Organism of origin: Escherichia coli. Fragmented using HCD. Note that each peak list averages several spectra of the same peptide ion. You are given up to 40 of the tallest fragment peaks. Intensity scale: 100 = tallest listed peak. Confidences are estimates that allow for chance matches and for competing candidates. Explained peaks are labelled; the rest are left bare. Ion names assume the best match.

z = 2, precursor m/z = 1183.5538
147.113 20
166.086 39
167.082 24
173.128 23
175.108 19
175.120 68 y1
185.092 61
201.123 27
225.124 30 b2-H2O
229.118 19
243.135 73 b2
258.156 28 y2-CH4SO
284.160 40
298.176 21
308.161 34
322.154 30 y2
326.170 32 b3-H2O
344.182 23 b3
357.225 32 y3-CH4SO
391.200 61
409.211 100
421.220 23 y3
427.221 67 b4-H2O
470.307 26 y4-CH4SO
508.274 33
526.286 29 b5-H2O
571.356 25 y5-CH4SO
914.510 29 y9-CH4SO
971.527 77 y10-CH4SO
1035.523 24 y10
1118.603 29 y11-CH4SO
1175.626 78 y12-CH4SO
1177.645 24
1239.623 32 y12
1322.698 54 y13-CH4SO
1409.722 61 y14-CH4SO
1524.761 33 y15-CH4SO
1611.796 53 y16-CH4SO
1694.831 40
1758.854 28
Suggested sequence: ELTTVM[Oxidation]SN[Deamidated]SFGFGGTNATLVM[Oxidation]R
Assignment confidence: 90%
Other candidates: n/a
Modified residues: oxidation on M6, deamidation on N8 and oxidation on M21
Matched intensity: 61%
Bond coverage: 7 of 21
Protein match: 3-oxoacyl-[acyl-carrier-protein] synthase 1 (fabB, P0A953)
Position in protein: 381-402
Taxon: Escherichia coli
Residues the ladder does not order: E1-L2, T4-F10, G11-F12, G13-L19